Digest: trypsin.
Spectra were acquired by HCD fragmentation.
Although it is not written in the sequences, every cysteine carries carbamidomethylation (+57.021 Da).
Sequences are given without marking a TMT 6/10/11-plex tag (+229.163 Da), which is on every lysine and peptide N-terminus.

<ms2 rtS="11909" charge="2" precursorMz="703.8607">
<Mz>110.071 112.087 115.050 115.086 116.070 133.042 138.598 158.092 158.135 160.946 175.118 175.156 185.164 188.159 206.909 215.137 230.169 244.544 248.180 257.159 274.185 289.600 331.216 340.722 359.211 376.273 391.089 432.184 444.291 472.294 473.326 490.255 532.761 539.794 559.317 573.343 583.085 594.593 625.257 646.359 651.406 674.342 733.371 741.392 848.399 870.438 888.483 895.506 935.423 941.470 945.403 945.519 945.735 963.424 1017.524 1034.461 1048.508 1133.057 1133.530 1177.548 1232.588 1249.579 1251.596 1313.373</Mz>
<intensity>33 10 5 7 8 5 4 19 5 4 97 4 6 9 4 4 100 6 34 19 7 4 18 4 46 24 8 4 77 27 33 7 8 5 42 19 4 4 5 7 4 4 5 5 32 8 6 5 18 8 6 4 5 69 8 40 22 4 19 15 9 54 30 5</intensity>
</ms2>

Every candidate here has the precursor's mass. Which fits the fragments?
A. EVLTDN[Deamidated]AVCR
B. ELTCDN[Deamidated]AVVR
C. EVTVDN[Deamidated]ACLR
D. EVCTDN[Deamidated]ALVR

Option: B; peptide: ELTCDN[Deamidated]AVVR. Count the b and y ions that match: 4 for A, 16 for B, 5 for C and 7 for D.

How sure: high
Peak assignments: 230.169 whole tag, 175.118 y1, 444.291 y4, 963.424 b6, 359.211 b1, 559.317 y5, 1034.461 b7, 848.399 b5, 472.294 b2, 1048.508 y9, 257.159 y2-NH3, 158.092 y1-NH3, 1133.530 b8, 573.343 b3, 935.423 y8, 331.216 a1, 112.087 imm(R-NH3), 1232.588 b9, 391.089 internal CDN[Deamidated], 274.185 y2, 733.371 b4, 133.042 imm(C(cam)), 674.342 y6, 215.137 internal LT